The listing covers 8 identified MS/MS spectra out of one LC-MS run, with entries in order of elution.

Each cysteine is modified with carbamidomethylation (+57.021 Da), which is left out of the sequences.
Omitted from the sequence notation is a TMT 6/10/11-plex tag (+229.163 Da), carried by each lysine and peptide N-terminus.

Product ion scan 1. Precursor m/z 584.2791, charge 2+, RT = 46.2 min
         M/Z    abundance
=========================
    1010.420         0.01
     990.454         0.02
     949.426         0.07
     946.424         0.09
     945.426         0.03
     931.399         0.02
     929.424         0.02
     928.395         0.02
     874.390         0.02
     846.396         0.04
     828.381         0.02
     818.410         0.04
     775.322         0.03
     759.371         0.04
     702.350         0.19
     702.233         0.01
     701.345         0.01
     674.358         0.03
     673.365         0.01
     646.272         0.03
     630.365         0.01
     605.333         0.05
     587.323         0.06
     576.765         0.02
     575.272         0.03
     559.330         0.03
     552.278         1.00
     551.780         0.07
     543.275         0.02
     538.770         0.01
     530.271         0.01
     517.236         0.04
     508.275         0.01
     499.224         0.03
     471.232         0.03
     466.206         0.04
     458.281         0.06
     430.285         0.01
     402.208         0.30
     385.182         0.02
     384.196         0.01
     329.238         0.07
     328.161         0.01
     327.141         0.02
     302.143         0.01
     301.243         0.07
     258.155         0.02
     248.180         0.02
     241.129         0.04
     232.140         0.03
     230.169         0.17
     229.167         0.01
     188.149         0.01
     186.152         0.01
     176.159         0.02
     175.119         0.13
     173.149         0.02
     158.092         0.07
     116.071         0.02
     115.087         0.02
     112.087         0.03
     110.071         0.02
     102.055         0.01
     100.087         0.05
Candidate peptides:
1. VEEDGSM(+15.99)R (0.99)
Share of listed intensity explained: 71% | Stretches of unproven order: none
Peak labels: 175.119 [y1+], 466.206 [y4+], 329.238 [b1+], 458.281 [b2+], 587.323 [b3+], 702.350 [b4+], 759.371 [b5+], 846.396 [b6+], 158.092 [y1-NH3+], 258.155 [y2-CH4SO+], 402.208 [y4-CH4SO+], 517.236 [y5-CH4SO+], 775.322 [y7-CH4SO+], 301.243 [a1+], 430.285 [a2+], 559.330 [a3+], 674.358 [a4+], 818.410 [a6+], 552.278 [precursor-CH4SO++], 575.272 [precursor-H2O++], 102.055 [immonium E], 112.087 [immonium R-NH3], 230.169 [cleaved tag]

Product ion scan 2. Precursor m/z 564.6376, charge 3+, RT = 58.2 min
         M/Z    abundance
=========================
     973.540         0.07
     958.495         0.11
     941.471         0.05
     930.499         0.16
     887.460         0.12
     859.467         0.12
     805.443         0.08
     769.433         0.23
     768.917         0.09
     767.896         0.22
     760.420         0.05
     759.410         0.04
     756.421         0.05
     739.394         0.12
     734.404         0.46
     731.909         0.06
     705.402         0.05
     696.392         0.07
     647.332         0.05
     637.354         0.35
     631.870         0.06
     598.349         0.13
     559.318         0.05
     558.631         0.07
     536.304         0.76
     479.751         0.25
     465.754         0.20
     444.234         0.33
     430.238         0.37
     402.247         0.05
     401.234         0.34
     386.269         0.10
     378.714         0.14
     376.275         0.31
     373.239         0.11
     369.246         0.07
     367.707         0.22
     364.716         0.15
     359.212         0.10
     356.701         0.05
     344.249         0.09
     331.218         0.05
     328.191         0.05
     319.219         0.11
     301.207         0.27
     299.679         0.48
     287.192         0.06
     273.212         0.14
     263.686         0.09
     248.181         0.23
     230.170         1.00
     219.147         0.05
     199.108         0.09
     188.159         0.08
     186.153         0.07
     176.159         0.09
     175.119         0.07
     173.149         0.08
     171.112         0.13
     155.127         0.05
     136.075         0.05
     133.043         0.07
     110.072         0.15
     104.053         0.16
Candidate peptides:
1. RPDGTMAPTCK (0.99)
Share of listed intensity explained: 58% | Stretches of unproven order: P2-D3
Peak labels: 376.275 [y1+], 536.304 [y2+], 637.354 [y3+], 734.404 [y4+], 367.707 [y4++], 805.443 [y5+], 386.269 [b1+], 598.349 [b3+], 299.679 [b3++], 328.191 [b4++], 756.421 [b5+], 378.714 [b5++], 887.460 [b6+], 444.234 [b6++], 958.495 [b7+], 479.751 [b7++], 739.394 [b5-NH3+], 941.471 [b7-NH3+], 859.467 [a6+], 930.499 [a7+], 558.631 [precursor-H2O+++], 171.112 [int. PT-CO], 199.108 [int. PT], 104.053 [immonium M], 133.043 [immonium C(cam)], 230.170 [cleaved tag]

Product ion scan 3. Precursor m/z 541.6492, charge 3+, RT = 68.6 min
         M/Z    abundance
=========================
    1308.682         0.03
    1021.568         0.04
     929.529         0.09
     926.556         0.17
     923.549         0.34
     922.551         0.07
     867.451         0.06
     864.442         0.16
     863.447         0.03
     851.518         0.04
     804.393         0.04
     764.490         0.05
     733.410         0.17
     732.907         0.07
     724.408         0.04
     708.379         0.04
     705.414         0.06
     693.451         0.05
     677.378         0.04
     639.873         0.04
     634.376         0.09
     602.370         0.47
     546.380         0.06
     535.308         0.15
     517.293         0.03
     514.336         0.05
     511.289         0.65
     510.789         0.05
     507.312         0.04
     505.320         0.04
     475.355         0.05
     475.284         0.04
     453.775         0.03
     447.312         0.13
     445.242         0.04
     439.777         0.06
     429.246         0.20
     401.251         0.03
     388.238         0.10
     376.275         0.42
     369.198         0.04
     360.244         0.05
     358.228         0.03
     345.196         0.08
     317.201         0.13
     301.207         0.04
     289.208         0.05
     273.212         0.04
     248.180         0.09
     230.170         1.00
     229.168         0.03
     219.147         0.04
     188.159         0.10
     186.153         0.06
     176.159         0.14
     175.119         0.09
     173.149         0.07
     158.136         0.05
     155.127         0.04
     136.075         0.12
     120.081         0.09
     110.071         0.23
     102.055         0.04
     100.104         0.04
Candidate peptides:
1. DKGFDPEK (0.95)
Share of listed intensity explained: 43% | Stretches of unproven order: K2-F4
Peak labels: 376.275 [y1+], 505.320 [y2+], 602.370 [y3+], 639.873 [y7++], 345.196 [b1+], 453.775 [b4++], 1021.568 [b5+], 511.289 [b5++], 317.201 [a1+], 677.378 [int. KGFD], 102.055 [immonium E], 120.081 [immonium F], 230.170 [cleaved tag]

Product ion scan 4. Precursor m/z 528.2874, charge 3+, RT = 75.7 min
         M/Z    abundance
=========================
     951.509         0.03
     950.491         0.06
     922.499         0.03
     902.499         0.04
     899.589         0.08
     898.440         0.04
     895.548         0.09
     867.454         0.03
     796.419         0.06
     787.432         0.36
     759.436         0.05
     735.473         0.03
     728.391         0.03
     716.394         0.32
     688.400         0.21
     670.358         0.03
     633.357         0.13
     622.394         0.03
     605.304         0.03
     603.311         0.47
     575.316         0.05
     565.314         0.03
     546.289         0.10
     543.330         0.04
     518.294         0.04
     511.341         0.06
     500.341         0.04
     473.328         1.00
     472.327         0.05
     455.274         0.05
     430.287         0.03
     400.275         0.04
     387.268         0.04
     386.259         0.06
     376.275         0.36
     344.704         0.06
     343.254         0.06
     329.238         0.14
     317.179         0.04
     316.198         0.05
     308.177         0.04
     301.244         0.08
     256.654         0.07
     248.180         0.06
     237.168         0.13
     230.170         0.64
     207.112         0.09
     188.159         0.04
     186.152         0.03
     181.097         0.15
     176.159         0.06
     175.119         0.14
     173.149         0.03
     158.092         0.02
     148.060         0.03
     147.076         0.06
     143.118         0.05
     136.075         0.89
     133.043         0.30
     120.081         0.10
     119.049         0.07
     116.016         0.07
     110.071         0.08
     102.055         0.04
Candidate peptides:
1. VGCGIAYCPK (0.99)
Share of listed intensity explained: 71% | Stretches of unproven order: none
Peak labels: 376.275 [y1+], 473.328 [y2+], 237.168 [y2++], 633.357 [y3+], 317.179 [y3++], 796.419 [y4+], 867.454 [y5+], 329.238 [b1+], 386.259 [b2+], 546.289 [b3+], 603.311 [b4+], 716.394 [b5+], 787.432 [b6+], 950.491 [b7+], 301.244 [a1+], 518.294 [a3+], 575.316 [a4+], 688.400 [a5+], 759.436 [a6+], 922.499 [a7+], 133.043 [immonium C(cam)], 136.075 [immonium Y], 230.170 [cleaved tag]

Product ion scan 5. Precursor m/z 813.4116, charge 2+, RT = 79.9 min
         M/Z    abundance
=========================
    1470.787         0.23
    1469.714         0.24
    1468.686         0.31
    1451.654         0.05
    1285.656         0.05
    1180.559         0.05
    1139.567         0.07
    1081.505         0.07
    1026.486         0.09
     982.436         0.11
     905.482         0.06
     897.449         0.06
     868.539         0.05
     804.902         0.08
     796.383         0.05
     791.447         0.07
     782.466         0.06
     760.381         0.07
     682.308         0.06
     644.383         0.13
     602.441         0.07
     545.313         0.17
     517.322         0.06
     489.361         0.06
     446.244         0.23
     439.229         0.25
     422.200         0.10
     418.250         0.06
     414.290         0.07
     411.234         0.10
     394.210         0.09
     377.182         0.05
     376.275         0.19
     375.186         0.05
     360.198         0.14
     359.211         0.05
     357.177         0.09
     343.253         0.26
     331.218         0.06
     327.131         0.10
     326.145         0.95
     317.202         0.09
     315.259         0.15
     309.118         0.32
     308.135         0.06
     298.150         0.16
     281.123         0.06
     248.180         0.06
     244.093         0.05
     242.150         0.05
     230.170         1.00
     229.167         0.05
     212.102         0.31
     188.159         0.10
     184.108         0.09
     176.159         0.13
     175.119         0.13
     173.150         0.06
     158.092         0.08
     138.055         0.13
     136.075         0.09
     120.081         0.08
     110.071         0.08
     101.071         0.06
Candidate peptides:
1. SEVVFNTMEQGR (0.99)
Share of listed intensity explained: 31% | Stretches of unproven order: T7-E9, Q10-G11
Peak labels: 175.119 [y1+], 360.198 [y3+], 982.436 [y8+], 1081.505 [y9+], 1180.559 [y10+], 317.202 [b1+], 446.244 [b2+], 545.313 [b3+], 644.383 [b4+], 791.447 [b5+], 905.482 [b6+], 158.092 [y1-NH3+], 418.250 [a2+], 517.322 [a3+], 804.902 [precursor-NH3++], 101.071 [immonium Q], 120.081 [immonium F], 230.170 [cleaved tag]

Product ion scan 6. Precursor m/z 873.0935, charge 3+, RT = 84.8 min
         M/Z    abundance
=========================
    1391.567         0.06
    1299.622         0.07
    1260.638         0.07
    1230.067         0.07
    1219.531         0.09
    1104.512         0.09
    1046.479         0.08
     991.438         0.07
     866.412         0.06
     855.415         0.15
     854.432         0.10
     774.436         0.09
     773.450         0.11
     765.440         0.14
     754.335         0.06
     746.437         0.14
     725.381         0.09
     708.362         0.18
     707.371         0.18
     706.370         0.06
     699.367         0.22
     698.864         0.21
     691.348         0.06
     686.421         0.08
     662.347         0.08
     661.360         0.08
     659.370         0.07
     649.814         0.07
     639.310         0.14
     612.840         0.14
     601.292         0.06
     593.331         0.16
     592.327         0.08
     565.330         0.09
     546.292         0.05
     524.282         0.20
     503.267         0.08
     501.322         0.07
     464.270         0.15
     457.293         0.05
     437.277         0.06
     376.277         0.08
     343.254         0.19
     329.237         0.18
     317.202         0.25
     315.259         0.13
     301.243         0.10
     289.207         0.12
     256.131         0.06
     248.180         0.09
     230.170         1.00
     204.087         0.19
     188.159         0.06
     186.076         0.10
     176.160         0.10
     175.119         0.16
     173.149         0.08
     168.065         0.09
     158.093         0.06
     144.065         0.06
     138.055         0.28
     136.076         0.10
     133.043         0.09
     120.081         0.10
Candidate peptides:
1. GLTCLNSEQSPPLCHNYELR (0.90)
Share of listed intensity explained: 25% | Stretches of unproven order: G1-T3, C4-L5, N6-S10, C14-L19
Peak labels: 175.119 [y1+], 991.438 [y7+], 1104.512 [y8+], 601.292 [y9++], 649.814 [y10++], 501.322 [b3+], 774.436 [b5+], 158.093 [y1-NH3+], 746.437 [a5+], 133.043 [immonium C(cam)], 136.076 [immonium Y], 230.170 [cleaved tag]

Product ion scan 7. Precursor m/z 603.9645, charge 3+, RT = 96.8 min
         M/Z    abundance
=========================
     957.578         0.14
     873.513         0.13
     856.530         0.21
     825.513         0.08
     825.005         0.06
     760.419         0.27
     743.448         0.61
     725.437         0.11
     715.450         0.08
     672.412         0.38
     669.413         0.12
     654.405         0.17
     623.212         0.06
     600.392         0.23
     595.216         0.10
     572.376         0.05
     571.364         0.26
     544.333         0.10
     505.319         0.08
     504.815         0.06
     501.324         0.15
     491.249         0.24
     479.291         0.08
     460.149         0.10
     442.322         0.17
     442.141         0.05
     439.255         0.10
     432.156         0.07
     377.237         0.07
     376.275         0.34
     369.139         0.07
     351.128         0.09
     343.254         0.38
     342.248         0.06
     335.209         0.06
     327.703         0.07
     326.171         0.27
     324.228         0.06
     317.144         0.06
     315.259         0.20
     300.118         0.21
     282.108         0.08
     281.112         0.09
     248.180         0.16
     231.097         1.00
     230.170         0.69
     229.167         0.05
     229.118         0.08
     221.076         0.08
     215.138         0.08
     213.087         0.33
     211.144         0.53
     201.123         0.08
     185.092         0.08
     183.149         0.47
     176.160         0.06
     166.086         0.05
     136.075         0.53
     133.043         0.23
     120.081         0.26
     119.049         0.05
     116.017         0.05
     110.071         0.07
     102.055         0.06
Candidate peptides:
1. IVETALTPDSCYPD (0.99)
Share of listed intensity explained: 55% | Stretches of unproven order: P8-Y12, P13-D14
Peak labels: 231.097 [y2+], 343.254 [b1+], 442.322 [b2+], 571.364 [b3+], 672.412 [b4+], 743.448 [b5+], 856.530 [b6+], 957.578 [b7+], 213.087 [y2-H2O+], 623.212 [y5-H2O+], 654.405 [b4-H2O+], 725.437 [b5-H2O+], 315.259 [a1+], 715.450 [a5+], 201.123 [int. VE-CO], 215.138 [int. LT], 229.118 [int. VE], 282.108 [int. PDS-H2O], 300.118 [int. PDS], 460.149 [int. PDSC], 102.055 [immonium E], 133.043 [immonium C(cam)], 136.075 [immonium Y], 230.170 [cleaved tag]

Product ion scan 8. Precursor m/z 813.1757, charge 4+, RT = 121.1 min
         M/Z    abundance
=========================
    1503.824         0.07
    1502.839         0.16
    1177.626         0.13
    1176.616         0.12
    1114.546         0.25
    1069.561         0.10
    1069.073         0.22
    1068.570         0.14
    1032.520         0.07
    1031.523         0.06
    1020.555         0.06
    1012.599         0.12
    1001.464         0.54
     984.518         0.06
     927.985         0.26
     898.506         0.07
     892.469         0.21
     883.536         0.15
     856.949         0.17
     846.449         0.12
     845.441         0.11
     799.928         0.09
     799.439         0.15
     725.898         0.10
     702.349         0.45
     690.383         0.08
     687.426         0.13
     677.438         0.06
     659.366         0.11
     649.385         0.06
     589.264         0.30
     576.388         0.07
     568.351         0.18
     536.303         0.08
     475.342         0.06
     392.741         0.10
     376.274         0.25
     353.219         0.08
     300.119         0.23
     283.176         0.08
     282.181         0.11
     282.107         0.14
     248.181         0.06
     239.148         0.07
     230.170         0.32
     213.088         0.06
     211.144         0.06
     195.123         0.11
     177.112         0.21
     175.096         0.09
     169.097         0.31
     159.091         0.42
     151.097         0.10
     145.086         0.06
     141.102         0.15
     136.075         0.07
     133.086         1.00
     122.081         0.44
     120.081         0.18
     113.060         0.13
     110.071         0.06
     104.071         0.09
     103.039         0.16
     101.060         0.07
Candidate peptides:
1. EDDLPSDLPALAADFAEDKEICK (0.99)
Share of listed intensity explained: 44% | Stretches of unproven order: E1-D3, P5-D7, P9-A10, E17-D18, K19-E20
Peak labels: 376.274 [y1+], 536.303 [y2+], 649.385 [y3+], 568.351 [y5++], 690.383 [y7++], 725.898 [y8++], 799.439 [y9++], 856.949 [y10++], 892.469 [y11++], 927.985 [y12++], 984.518 [y13++], 1068.570 [y15++], 589.264 [b3+], 702.349 [b4+], 1001.464 [b7+], 1114.546 [b8+], 282.107 [int. PSD-H2O], 282.181 [int. LPA], 300.119 [int. PSD], 353.219 [int. PALA], 120.081 [immonium F], 230.170 [cleaved tag], 1069.073 [y15++ M+1]
Further peaks fit a co-eluting peptide: NPAFWWLIPDTADTTVK, 3+, precursor 811.78. Ions: 475.342 [y2+], 576.388 [y3+], 659.366 [b4+], 677.438 [y4+], 1031.523 [b6+]

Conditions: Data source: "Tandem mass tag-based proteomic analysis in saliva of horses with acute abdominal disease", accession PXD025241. The sample derives from Equus caballus. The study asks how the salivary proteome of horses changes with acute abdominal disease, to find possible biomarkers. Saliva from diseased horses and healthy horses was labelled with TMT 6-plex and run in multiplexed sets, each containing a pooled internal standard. Saliva collected by Salivette; acetone precipitation, DTT reduction, iodoacetamide alkylation, trypsin digestion, TMT 6-plex labelling with pooled internal standard; nano-LC (UltiMate 3000 RSLCnano) with Q Exactive Plus MS/MS. Conditions of this sample: material: saliva; mixed conditions: acute abdominal disease and healthy horses with pooled internal standard. Peptides were produced with trypsin as the protease. Source instrument: Q Exactive Plus.